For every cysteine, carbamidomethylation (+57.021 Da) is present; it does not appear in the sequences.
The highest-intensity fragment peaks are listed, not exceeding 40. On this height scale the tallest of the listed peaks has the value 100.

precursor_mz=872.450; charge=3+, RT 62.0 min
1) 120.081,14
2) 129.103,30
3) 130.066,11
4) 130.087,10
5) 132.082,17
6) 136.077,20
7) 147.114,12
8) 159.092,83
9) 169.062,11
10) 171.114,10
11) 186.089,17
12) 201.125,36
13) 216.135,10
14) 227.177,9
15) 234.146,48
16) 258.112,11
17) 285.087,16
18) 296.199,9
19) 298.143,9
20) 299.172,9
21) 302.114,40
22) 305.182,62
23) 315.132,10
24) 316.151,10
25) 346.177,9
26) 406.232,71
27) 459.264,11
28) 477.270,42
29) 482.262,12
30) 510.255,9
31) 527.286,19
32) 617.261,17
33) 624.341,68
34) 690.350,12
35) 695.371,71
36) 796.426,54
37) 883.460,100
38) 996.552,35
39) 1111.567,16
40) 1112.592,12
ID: LGQEVYLSLLSDWDLSTAFATASK, probability 0.99
Intensity explained: 89% | Bonds covered: 15 of 23 | Measured neutral mass: 2614.328 Da | Residues the ladder does not order: L1-G2, E4-V5, L7-W13
Marked peaks:
immonium F 120.081
y1-H2O 129.103
y1-NH3 130.087
immonium Y 136.077
y1 147.114
immonium W 159.092
b2 171.114
internal-GQ 186.089
internal-LS 201.125
y2-H2O 216.135
internal-LL 227.177
y2 234.146
internal-QE 258.112
internal-LSD-H2O 298.143
b3 299.172
internal-DW 302.114
y3 305.182
internal-GQE 315.132
internal-LSD 316.151
y4 406.232
y5-H2O 459.264
y5 477.270
b5-NH3 510.255
b5 527.286
y6 624.341
b6 690.350
y7 695.371
y8 796.426
y9 883.460
y10 996.552
y11 1111.567

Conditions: The analysed material came from Homo sapiens. Digestion: trypsin. Fragmentation mode: HCD.